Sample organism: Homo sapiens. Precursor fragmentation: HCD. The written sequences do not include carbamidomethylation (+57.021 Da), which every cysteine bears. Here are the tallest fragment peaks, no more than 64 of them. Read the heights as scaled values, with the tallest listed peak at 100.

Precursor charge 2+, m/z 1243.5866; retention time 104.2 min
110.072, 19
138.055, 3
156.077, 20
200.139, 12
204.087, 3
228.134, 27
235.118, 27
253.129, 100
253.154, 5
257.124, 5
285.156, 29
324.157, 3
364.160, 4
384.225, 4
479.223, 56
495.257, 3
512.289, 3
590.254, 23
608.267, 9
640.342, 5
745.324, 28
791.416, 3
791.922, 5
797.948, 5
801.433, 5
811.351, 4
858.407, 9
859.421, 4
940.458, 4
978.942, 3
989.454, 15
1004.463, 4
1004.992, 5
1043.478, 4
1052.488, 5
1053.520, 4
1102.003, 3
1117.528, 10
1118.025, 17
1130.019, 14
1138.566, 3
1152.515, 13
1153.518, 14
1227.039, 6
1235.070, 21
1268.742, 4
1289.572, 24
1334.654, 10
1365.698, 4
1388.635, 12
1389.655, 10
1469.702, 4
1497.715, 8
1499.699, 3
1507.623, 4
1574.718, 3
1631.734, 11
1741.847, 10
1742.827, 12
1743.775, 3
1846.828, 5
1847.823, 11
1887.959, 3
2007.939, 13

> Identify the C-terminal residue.
Histidine, i.e. H.

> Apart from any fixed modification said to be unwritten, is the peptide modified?
No reportable modification.

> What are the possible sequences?
NLGVQQSQGWVHYMIHEPEPH
Certainty: firm, 99%

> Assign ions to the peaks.
156.08 y1; 253.13 y2; 479.22 y4; 608.27 y5; 745.32 y6; 858.41 y7; 989.45 y8; 1152.52 y9; 1289.57 y10; 1388.64 y11; 1574.72 y12; 1631.73 y13; 1846.83 y15; 1130.02 y19++; 228.13 b2; 285.16 b3; 384.23 b4; 512.29 b5; 640.34 b6; 1334.65 b12; 1497.72 b13; 1741.85 b15; 2007.94 b17; 1004.46 b17++; 1117.53 b19++; 235.12 y2-H2O; 364.16 y3-H2O; 590.25 y5-H2O; 978.94 y16-H2O++; 1043.48 y17-NH3++; 495.26 b5-NH3; 200.14 a2; 1235.07 p-NH3++; 257.12 int QQ; 324.16 int PEP; 110.07 imm(H); 1118.03 b19++ M+1; 1153.52 y9 M+1